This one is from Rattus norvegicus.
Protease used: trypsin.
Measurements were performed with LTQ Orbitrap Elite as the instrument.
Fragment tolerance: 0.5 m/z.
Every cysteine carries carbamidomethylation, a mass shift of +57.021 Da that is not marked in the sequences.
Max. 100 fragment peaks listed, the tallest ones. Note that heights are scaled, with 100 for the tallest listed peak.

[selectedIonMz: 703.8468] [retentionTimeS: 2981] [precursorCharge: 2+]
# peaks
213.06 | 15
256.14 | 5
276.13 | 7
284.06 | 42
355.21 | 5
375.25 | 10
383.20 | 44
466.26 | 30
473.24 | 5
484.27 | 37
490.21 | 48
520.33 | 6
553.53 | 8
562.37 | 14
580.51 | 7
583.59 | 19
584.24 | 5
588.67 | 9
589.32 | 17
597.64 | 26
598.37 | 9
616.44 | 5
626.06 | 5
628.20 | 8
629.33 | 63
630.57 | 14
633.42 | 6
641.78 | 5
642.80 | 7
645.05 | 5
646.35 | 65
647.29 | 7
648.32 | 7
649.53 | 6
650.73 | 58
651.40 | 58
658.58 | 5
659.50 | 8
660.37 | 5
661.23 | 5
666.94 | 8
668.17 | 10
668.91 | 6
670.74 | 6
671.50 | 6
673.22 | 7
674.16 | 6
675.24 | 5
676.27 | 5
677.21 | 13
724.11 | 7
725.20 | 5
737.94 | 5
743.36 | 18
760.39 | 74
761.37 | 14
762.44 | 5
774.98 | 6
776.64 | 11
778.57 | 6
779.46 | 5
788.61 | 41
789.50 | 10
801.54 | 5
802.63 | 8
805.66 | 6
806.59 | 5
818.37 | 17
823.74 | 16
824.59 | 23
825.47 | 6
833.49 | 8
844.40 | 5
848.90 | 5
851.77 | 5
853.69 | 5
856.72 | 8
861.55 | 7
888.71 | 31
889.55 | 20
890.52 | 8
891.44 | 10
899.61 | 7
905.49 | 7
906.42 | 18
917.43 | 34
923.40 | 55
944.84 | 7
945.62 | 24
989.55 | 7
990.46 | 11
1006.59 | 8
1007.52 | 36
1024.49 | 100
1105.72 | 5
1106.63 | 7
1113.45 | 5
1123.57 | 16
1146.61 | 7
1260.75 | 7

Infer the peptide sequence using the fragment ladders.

At charge 2+, a precursor m/z of 703.8468 gives a neutral mass of 1405.679 Da.

Reading the y ions from the C-terminus, with water plus a proton (19.018) as the start:
y 375.25: +356.23 = residues left unassigned
y 490.21: +114.96 = D
y 589.32: +99.11 = V
y 646.35: +57.03 = G
y 760.39: +114.04 = N
y 923.40: +163.01 = Y
y 1024.49: +101.09 = T
y 1123.57: +99.08 = V
What remains between the final y ion and the whole peptide (MH+)? 283.12 = possibly P + W

b-ion ladder, read starting at the N-terminus, from a single proton (1.007):
b2 213.06: +212.05 = possibly D + P, or L/I + V
b3 284.06: +71.00 = A
b4 383.20: +99.14 = V
b5 484.27: +101.07 = T
b6 647.29: +163.02 = Y
b7 761.37: +114.08 = N
b8 818.37: +57.00 = G
b9 917.43: +99.06 = V
b11 1146.61: +229.18 = possibly D + N, or K/Q + T
Remainder from the last b ion to MH+ minus water: 242.07 = possibly E + L/I, or K/Q + N

Given the precursor mass, the b ion at 1146.61 and the y ion at 375.25 break bonds that are 114.17 apart: N

These steps get as far as {212.05}AVTYNGVDN{242.07}, leaving the gaps open.

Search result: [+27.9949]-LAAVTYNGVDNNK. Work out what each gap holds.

212.05 = [+27.9949]-LA (calculated 212.116)
242.07 = NK (calculated 242.138)
Total: 1405.684 Da calculated, 1405.679 Da from the precursor.

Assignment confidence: probable
Interpreted peaks: y3 at 375.25 | y4 at 490.21 | y5 at 589.32 | y6 at 646.35 | y7 at 760.39 | y8 at 923.40 | y9 at 1024.49 | y10 at 1123.57 | y10²⁺ at 562.37 | b2 at 213.06 | b3 at 284.06 | b4 at 383.20 | b5 at 484.27 | b6 at 647.29 | b7 at 761.37 | b8 at 818.37 | b9 at 917.43 | b11 at 1146.61 | y4-NH3 at 473.24 | y6-H2O at 628.20 | y8-H2O at 905.49 | y8-NH3 at 906.42 | b5-H2O at 466.26 | b6-H2O at 629.33 | a3 at 256.14 | a4 at 355.21 | b7-H2O or y7-NH3 at 743.36 | b7 13C at 762.44